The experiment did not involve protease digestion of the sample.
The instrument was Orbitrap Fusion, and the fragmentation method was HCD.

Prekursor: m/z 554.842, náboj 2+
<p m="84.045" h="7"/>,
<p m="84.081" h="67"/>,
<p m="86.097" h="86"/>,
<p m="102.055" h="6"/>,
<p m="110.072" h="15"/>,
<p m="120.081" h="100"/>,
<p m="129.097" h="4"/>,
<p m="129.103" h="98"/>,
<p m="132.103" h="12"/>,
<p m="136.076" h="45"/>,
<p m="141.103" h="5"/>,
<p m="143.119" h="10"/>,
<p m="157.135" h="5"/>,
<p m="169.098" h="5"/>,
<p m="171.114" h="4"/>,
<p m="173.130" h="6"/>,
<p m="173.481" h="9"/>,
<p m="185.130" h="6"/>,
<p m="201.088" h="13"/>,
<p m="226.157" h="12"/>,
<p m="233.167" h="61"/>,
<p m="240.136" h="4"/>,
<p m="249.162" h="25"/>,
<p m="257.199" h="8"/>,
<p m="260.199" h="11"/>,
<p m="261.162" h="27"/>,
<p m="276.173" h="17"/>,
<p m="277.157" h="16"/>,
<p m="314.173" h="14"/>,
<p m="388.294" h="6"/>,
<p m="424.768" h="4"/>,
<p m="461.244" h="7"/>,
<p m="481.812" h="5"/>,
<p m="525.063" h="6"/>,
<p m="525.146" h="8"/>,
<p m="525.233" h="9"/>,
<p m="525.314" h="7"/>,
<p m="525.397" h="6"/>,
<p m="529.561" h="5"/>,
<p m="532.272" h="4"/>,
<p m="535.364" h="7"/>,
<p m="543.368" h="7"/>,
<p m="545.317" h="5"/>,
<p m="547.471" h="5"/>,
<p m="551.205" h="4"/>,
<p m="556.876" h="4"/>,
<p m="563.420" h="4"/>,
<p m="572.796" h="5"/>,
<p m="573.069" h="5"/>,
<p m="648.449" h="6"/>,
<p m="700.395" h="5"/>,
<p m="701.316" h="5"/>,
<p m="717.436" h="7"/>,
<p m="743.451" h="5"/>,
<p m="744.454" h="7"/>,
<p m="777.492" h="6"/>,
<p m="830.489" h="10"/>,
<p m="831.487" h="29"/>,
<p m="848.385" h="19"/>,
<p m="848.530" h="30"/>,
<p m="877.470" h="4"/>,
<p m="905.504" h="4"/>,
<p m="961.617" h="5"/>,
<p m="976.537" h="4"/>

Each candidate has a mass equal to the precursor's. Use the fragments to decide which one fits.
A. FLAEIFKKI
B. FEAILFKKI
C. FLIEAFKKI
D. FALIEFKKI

The peptide is FLAEIFKKI (A). Per candidate, the matched b and y ions number 11 for A, 7 for B, 8 for C and 6 for D.

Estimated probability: 99%
Explained peaks:
  132.10 y1
  260.20 y2
  388.29 y3
  535.36 y4
  648.45 y5
  777.49 y6
  848.53 y7
  424.77 y7++
  961.62 y8
  261.16 b2
  461.24 b4
  831.49 b7-H2O
  233.17 a2
  157.14 LA-CO internal
  185.13 LA internal
  201.09 AE internal
  257.20 KK internal
  276.17 FK internal
  314.17 LAE internal
  84.05 imm. E-H2O
  84.08 imm. K-NH3
  86.10 imm. L/I
  102.06 imm. E
  120.08 imm. F